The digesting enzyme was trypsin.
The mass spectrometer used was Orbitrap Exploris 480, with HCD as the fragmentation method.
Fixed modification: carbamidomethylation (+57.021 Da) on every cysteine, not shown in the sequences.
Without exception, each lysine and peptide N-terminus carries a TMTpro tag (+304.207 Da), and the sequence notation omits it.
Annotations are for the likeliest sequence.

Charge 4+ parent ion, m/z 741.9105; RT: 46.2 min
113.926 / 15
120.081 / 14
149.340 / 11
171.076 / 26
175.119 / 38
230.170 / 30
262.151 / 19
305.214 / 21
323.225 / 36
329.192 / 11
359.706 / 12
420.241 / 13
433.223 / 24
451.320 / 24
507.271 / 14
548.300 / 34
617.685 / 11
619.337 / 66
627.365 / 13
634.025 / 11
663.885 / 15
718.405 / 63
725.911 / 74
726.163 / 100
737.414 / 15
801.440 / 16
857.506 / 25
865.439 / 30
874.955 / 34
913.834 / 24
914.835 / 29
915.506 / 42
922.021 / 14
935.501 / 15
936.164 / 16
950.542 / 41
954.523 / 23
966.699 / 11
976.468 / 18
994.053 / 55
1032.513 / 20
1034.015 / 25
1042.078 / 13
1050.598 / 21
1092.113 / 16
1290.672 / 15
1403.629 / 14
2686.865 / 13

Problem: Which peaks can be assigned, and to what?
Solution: y1 175.119 | y11 2+ 857.506 | y12 2+ 922.021 | y13 2+ 950.542 | y13 3+ 634.025 | y14 2+ 994.053 | y15 2+ 1050.598 | b1 420.241 | b2 548.300 | b3 619.337 | b4 718.405 | b5 865.439 | y15-NH3 2+ 1042.078 | b5-CH4SO 801.440 | precursor-CH4SO 4+ 725.911 | precursor-H2O 4+ 737.414 | whole tag 305.214 | precursor-CH4SO 4+ M+1 726.163

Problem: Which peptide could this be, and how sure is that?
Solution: DQAVM[+15.9949]ISGESGAGKTEATKR, probability 0.99

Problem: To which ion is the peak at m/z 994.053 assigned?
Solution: The m/z 994.053 peak is y14 2+, meaning the last 14 residues (SGESGAGKTEATKR), charge 2+.

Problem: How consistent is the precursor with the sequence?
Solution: The theoretical m/z is 741.9115, which gives an error of -1.3 ppm.